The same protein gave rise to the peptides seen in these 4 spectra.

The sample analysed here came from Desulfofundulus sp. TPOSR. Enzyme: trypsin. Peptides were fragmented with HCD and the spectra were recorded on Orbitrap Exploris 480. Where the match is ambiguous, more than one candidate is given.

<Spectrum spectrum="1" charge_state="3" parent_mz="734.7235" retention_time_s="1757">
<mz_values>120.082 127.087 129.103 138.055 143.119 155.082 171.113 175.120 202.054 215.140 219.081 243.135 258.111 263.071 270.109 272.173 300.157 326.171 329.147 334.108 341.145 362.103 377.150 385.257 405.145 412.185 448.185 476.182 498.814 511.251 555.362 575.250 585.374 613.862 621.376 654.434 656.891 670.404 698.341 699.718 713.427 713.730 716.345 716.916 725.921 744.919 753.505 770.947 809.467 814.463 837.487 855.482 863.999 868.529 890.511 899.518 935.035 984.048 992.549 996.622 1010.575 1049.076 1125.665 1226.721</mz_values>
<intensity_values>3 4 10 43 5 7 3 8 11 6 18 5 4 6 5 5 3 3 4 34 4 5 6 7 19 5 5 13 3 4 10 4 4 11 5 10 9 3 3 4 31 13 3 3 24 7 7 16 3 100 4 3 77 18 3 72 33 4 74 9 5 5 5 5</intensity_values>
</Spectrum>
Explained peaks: y1 +R (175.120); y5 (585.374); y11^2+ (621.376); y12^2+ +A (656.891); y13^2+ +L (713.427); y14^2+ +D (770.947); y15^2+ +S (814.463); y16^2+ +V (863.999); y17^2+ +A (899.518); y18^2+ +A (935.035); y19^2+ +D (992.549); b2 +AM(+15.99) (219.081); b3 +D (334.108); b4 +A (405.145); b5 +A (476.182); b6 +V (575.250); y9-NH3 (1010.575); y16-NH3^2+ (855.482); y17-H2O^2+ (890.511); b2-CH4SO (155.082); b3-CH4SO (270.109); b4-CH4SO (341.145); b5-CH4SO (412.185); b6-CH4SO (511.251); a4 (377.150); a5 (448.185); int AV-CO (143.119); int AV (171.113); int TI (215.140); int DAA (258.111); int M(+15.99)D (263.071); int DLA (300.157)
Candidate peptides: {"AM(+15.99)DAAVSDLATITGQRPVITR": 0.99}
Likely interfering peptide: ELTEKDVVGILPR, 2+, precursor 734.93. Ions: b2 (243.135); y2 (272.173); y3 (385.257); y5 (555.362); y6 (654.434); b6 (716.345); y7 (753.505); y8 (868.529); y9 (996.622); y10 (1125.665); y11 (1226.721)

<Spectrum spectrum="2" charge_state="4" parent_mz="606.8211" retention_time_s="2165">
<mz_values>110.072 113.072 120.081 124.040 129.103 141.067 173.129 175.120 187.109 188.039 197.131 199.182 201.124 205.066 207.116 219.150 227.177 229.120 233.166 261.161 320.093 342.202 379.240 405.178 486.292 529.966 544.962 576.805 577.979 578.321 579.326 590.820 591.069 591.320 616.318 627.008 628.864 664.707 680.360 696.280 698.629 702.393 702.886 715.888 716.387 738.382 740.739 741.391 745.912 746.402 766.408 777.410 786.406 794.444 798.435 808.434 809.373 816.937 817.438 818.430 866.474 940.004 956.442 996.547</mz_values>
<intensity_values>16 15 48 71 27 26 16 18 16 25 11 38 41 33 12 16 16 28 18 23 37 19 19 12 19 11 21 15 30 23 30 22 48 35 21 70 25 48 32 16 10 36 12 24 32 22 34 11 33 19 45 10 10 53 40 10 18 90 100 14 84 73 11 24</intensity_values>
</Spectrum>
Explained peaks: y1 +R (175.120); y6^2+ (379.240); y10^2+ (616.318); y11^2+ +K (680.360); y12^2+ +A (715.888); y13^2+ +T (766.408); y14^2+ +T (816.937); y14^3+ (544.962); y15^2+ +V (866.474); y15^3+ (577.979); y16^2+ +F (940.004); y16^3+ (627.008); y17^2+ +I (996.547); y17^3+ (664.707); y18^3+ +I (702.393); y19^3+ +D (740.739); b2 +GM(+15.99) (205.066); b3 +D (320.093); y14-NH3^2+ (808.434); b2-CH4SO (141.067); prec-CH4SO^4+ (590.820); int VT-CO (173.129); int II-CO (199.182); int VT (201.124); int II (227.177); int DI (229.120); int IF-CO (233.166); int IF (261.161); int DII (342.202); imm F (120.081); prec-CH4SO^4+ isotope (591.069); prec-CH4SO^4+ 2nd isotope (591.320); y12^2+ isotope (716.387); y14^2+ isotope (817.438)
Candidate peptides: {"GM(+15.99)DIIFVTTAKTDEEARELLR": 0.99}

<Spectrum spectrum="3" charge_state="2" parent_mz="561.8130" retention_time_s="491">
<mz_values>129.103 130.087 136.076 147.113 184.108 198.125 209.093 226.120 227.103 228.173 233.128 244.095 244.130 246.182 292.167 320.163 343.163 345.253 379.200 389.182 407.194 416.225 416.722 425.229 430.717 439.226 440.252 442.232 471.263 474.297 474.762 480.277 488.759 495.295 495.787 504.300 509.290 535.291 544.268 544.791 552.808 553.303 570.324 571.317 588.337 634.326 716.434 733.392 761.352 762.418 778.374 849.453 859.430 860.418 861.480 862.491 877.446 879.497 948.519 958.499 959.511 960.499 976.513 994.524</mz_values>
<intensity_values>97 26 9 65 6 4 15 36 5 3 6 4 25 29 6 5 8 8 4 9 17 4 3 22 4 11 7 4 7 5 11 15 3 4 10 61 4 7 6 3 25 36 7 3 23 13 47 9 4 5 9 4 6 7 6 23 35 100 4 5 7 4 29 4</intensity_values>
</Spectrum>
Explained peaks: y1 +K (147.113); y2 +V (246.182); y3 +V (345.253); y4 +E (474.297); y5 +N (588.337); y6 +K (716.434); y7 +Y (879.497); y7^2+ (440.252); y8^2+ +K (504.300); b2 +DK (244.130); b3 +Y (407.194); b4 +K (535.291); b6 +NE (778.374); b7 +V (877.446); b7^2+ (439.226); b8 +V (976.513); b8^2+ (488.759); y1-H2O (129.103); y1-NH3 (130.087); y2-H2O (228.173); y5-H2O (570.324); y5-NH3 (571.317); y7-H2O (861.480); y8-H2O^2+ (495.295); y8-NH3^2+ (495.787); b2-H2O (226.120); b2-NH3 (227.103); b3-H2O (389.182); b6-NH3 (761.352); b7-H2O (859.430); b7-NH3 (860.418); b7-NH3^2+ (430.717); b8-H2O (958.499); a3 (379.200); a7 (849.453); a8 (948.519); prec-H2O^2+ (552.808); prec-NH3^2+ (553.303); int NE (244.095); int KY (292.167); int NEV (343.163); int NEVV (442.232); imm Y (136.076)
Candidate peptides: {"DKYKNEVVK": 0.99}

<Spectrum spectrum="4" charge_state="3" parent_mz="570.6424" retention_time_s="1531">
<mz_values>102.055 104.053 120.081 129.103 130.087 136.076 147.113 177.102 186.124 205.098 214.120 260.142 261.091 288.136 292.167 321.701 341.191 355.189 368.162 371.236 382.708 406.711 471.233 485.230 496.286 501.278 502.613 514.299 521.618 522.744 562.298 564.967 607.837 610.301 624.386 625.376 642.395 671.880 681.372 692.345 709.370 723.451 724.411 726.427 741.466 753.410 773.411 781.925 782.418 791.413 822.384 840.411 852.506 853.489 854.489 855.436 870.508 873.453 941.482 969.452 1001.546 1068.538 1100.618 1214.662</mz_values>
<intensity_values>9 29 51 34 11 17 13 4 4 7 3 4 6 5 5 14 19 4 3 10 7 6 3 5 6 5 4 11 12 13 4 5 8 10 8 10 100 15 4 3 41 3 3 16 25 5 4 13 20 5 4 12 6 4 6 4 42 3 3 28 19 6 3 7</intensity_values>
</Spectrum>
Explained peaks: y1 +K (147.113); y5 (642.395); y5^2+ (321.701); y6 +V (741.466); y6^2+ (371.236); y7 +E (870.508); y8 +M (1001.546); y8^2+ (501.278); y9 +V (1100.618); y10 +N (1214.662); y10^2+ (607.837); y11^2+ +K (671.880); y12^2+ +Y (753.410); y12^3+ (502.613); y13^2+ +G (781.925); y13^3+ (521.618); b2 +FG (205.098); b3 +Y (368.162); b5 +KN (610.301); b6 +V (709.370); b6^2+ (355.189); b7 +M (840.411); b8 +E (969.452); b8^2+ (485.230); y1-H2O (129.103); y1-NH3 (130.087); y5-H2O (624.386); y6-H2O (723.451); y7-NH3 (853.489); b6-NH3 (692.345); a2 (177.102); a6 (681.372); prec-NH3^3+ (564.967); int NV-CO (186.124); int NV (214.120); int ME (261.091); int YK (292.167); int PRLE (496.286); imm E (102.055); imm M (104.053); imm F (120.081); imm Y (136.076)
Candidate peptides: {"FGYKNVMEVPRLEK": 0.99}

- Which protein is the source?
  Large ribosomal subunit protein uL5 (rplE, A0A1M6G908, Desulfofundulus thermosubterraneus).

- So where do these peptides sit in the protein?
  DKYKNEVVK (6-14), FGYKNVMEVPRLEK (20-33), AMDAAVSDLATITGQRPVITR (49-69), GMDIIFVTTAKTDEEARELLR (151-171).

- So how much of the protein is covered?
  36% of the sequence (65 out of 180 residues).